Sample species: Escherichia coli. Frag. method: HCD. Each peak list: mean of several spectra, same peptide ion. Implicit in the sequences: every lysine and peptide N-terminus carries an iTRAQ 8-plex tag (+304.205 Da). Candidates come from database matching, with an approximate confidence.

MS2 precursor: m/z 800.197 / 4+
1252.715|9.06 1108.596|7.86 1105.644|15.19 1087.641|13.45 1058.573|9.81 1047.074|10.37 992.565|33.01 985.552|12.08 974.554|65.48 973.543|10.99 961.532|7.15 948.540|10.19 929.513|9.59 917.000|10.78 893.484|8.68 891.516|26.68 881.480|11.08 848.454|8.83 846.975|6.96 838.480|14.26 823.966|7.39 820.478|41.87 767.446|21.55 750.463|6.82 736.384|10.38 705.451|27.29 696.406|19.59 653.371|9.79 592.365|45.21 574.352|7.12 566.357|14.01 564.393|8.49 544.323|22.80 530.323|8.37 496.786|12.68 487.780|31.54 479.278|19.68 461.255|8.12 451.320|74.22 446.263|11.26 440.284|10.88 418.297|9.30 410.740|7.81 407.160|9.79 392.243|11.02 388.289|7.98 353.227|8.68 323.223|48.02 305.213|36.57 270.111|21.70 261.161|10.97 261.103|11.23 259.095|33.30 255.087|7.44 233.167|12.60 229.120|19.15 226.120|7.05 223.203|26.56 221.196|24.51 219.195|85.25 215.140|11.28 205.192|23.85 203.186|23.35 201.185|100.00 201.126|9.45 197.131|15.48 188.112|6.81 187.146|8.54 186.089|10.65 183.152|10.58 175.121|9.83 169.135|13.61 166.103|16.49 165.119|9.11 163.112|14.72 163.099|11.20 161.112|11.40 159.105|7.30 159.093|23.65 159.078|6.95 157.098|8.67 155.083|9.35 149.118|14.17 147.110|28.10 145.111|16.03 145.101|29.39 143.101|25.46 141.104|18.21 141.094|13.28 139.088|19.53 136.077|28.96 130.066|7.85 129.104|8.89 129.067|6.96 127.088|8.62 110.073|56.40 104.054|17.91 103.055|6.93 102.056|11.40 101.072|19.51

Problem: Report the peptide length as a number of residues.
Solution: 21 residues in total.

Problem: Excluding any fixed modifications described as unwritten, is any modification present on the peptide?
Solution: None to report.

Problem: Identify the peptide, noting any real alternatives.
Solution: SSILDATIFLADKNDFAAMNK
Conf.: 99%

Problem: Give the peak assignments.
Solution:
- 451.320: y1
- 974.554: b7-18
- 592.365: b3
- 820.478: b5
- 305.213: intact tag
- 992.565: b7
- 705.451: b4
- 891.516: b6
- 767.446: y4
- 479.278: b2
- 696.406: y3
- 104.054: M immonium
- 1105.644: b8
- 838.480: y5
- 1087.641: b8-18
- 985.552: y6
- 881.480: y10^2
- 392.243: b1
- 973.543: y12^2
- 917.000: y11^2
- 1047.074: y13^2
- 1252.715: b9
- 823.966: y9^2
- 574.352: b3-18